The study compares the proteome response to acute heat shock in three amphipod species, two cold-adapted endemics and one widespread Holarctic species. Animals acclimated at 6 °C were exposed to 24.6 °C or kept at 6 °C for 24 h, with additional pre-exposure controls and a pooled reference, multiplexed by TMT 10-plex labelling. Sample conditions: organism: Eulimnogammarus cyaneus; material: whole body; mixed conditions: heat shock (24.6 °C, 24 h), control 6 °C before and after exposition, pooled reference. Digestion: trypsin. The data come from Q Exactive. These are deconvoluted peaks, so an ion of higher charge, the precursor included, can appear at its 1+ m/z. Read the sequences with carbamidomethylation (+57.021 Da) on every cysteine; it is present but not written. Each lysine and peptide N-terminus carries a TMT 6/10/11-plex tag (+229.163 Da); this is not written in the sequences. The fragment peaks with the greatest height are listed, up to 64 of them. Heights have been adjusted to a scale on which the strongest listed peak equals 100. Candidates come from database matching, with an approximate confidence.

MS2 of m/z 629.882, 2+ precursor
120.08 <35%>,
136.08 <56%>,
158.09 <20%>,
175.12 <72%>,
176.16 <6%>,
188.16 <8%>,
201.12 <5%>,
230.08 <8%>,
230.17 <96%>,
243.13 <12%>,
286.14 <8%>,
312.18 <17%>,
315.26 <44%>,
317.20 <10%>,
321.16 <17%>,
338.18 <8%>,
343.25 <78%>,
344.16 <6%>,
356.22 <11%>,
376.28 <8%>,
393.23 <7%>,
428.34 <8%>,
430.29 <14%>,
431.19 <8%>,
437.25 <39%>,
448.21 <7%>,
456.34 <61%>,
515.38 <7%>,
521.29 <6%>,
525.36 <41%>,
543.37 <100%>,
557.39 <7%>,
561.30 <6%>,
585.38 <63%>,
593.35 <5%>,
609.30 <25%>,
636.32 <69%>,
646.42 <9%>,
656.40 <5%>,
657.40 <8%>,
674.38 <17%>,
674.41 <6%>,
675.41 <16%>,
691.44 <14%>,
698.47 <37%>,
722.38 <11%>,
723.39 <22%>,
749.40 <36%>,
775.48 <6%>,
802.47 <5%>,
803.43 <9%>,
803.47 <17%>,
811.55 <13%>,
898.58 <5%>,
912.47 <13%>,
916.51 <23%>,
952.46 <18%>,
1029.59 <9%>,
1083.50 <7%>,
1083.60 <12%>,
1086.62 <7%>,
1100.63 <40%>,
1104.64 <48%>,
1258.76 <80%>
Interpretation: LLEILSGER 99%
PTMs: only the fixed ones
Molecular formula: C53[13C]4H100N13[15N]O17
Explained intensity: 45%
Cleavages seen: 7 of 8
Neutral mass: 1257.749 Da
Order not shown by the fragments: G7-E8
Peak annotations: 158.09 y1-NH3; 175.12 y1; 230.17 whole tag; 315.26 a1; 343.25 b1; 344.16 y3-NH3; 356.22 internal LEI; 428.34 a2; 431.19 y4-NH3; 448.21 y4; 456.34 b2; 557.39 a3; 561.30 y5; 585.38 b3; 674.38 y6; 698.47 b4; 803.43 y7; 811.55 b5; 898.58 b6; 916.51 y8; 1258.76 prec